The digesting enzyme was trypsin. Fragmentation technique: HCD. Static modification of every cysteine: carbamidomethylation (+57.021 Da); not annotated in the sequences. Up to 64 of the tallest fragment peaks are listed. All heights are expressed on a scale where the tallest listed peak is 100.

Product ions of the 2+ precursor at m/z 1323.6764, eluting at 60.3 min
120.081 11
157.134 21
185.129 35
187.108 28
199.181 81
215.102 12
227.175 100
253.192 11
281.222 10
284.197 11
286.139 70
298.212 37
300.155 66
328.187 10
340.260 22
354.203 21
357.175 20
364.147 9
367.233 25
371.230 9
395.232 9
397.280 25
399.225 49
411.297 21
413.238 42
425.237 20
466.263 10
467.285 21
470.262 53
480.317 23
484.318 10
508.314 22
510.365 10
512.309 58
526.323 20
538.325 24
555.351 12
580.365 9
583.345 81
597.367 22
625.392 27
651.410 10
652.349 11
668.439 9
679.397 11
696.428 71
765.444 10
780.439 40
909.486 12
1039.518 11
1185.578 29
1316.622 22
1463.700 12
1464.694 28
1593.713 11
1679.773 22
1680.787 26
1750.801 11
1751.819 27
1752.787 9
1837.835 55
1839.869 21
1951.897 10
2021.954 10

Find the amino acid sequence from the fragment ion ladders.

Neutral mass 2645.338 Da (precursor m/z 1323.6764, 2+).

y series from the C-terminal end, starting value H2O + H+ (19.018):
y? 679.397: +660.379 = a gap, not read here
y? 780.439: +101.042 = T
y? 909.486: +129.047 = E
y? 1185.578: +276.092 = a gap consistent with E + F, or E + M(+15.99)
y? 1316.622: +131.044 = M
y? 1463.700: +147.078 = F
y? 1679.773: +216.073 = a gap consistent with D + T, or E + S
y? 1750.801: +71.028 = A
y? 1837.835: +87.034 = S
y? 2021.954: +184.119 = a gap consistent with A + L/I
Taking the last y ion from MH+ leaves 624.39 = a gap, not read here

b-ion ladder, read starting at the N-terminus, from a single proton (1.007):
b2 227.175: +226.168 = a gap consistent with L/I + L/I
b3 340.260: +113.085 = L/I
b4 411.297: +71.037 = A
b5 526.323: +115.026 = D
b6 625.392: +99.069 = V
b7 696.428: +71.036 = A

b 696.428 plus y 1837.835 differs from the neutral mass plus two protons by 113.09 = L/I

So far the sequence reads [gap 226.168]LADVALSA[gap 216.073]FM[gap 276.092]ET[gap 660.379], with masses in place of the unread parts. Each L may be isoleucine.

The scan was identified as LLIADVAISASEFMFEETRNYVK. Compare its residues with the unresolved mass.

LL weighs 226.168, for the gap of 226.168.
SE weighs 216.075, for the gap of 216.073.
FE weighs 276.111, for the gap of 276.092.
RNYVK weighs 660.371, for the gap of 660.379.
Its calculated mass is 2645.341 Da, and the precursor gives 2645.338.

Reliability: high, 99%
Fragment annotation: y5 at 679.397, y6 at 780.439, y7 at 909.486, y9 at 1185.578, y10 at 1316.622, y11 at 1463.700, y13 at 1679.773, y14 at 1750.801, y15 at 1837.835, y17 at 2021.954, b2 at 227.175, b3 at 340.260, b4 at 411.297, b5 at 526.323, b6 at 625.392, b7 at 696.428, b5-H2O at 508.314, a2 at 199.181, int. VAI at 284.197, int. ADV at 286.139, int. LIA at 298.212, int. IAD at 300.155, int. ADVA at 357.175, int. SEF at 364.147, int. VAIS at 371.230, int. IADV at 399.225, int. LIAD at 413.238, imm(F) at 120.081, y13 isotope at 1680.787